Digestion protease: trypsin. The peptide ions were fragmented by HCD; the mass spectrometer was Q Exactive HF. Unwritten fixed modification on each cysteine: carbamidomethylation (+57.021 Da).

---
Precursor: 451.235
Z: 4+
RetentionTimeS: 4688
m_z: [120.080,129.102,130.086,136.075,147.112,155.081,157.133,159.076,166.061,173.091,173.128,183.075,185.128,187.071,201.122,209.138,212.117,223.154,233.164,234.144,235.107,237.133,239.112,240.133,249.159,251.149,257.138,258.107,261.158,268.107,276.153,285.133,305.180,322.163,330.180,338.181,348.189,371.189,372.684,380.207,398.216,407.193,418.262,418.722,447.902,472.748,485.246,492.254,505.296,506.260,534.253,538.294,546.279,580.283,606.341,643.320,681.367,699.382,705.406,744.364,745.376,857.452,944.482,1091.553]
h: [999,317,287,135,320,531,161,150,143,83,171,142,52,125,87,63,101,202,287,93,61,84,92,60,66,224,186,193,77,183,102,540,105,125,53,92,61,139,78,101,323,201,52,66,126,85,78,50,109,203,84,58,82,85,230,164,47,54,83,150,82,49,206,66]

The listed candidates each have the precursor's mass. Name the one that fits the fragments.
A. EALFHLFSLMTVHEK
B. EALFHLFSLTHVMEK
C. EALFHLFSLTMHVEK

EALFHLFSLTHVMEK (B). Series b and y, matched ions: 10 for A, 14 for B and 12 for C.

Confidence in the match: 99%
Fragment assignments: 120.080: imm F | 398.216: internal LFH | 147.112: y1 | 129.102: y1-18 | 130.086: y1-17 | 944.482: y8 | 506.260: y4 | 407.193: y3 | 643.320: y5 | 744.364: y6 | 183.075: b2-18 | 447.902: y11^3 | 322.163: y5^2 | 276.153: y2 | 338.181: internal THV | 472.748: y8^2 | 580.283: b5-18 | 173.091: a2 | 546.279: y9^2 | 485.246: internal HLFS | 372.684: y6^2 | 1091.553: y9 | 348.189: internal LFS | 330.180: internal LFS-18 | 857.452: y7
Probably mixed in: DAAIYLVTSLASK (3+), giving 187.071: b2 | 234.144: y2 | 258.107: b3 | 305.180: y3 | 371.189: b4 | 418.262: y4 | 505.296: y5 | 534.253: b5 | 606.341: y6 | 705.406: y7